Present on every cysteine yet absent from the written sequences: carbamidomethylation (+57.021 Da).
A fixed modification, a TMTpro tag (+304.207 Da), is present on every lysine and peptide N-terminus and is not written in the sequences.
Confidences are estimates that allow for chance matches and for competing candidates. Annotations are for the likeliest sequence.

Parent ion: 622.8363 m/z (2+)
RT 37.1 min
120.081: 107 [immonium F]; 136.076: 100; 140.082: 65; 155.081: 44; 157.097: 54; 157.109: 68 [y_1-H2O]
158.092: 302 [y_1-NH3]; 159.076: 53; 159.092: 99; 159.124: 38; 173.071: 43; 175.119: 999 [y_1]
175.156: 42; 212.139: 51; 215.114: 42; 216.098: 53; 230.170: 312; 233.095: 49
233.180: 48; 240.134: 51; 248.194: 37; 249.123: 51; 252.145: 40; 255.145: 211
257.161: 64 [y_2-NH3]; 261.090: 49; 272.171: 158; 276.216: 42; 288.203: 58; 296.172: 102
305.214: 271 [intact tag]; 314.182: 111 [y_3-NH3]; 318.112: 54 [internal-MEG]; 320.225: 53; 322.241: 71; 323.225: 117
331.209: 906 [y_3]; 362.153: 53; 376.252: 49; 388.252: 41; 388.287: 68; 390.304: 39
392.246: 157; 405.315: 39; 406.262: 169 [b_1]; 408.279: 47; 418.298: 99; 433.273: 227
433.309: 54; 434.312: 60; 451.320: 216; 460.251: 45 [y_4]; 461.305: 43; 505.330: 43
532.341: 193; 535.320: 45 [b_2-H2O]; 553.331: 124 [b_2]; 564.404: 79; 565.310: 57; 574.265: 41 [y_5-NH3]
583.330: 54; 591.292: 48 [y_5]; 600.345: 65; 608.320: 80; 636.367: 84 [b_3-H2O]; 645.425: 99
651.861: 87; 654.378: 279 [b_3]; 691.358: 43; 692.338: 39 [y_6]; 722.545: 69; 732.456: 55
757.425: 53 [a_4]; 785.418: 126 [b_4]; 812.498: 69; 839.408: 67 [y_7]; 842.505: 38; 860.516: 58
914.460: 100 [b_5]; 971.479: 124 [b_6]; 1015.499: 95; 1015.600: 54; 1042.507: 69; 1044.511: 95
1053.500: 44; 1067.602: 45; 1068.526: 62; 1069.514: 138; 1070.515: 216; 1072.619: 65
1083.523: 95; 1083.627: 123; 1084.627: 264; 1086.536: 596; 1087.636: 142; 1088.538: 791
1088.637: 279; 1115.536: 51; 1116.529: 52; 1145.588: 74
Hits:
* TFTMEGVR, very high, 99%
Mods: only the fixed ones
Matched intensity: 35%
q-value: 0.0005

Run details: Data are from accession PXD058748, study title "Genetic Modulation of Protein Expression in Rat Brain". Source species: Rattus norvegicus. Recorded for this sample: material: whole brain. Digested with trypsin. Data were collected with HCD fragmentation on Orbitrap Fusion.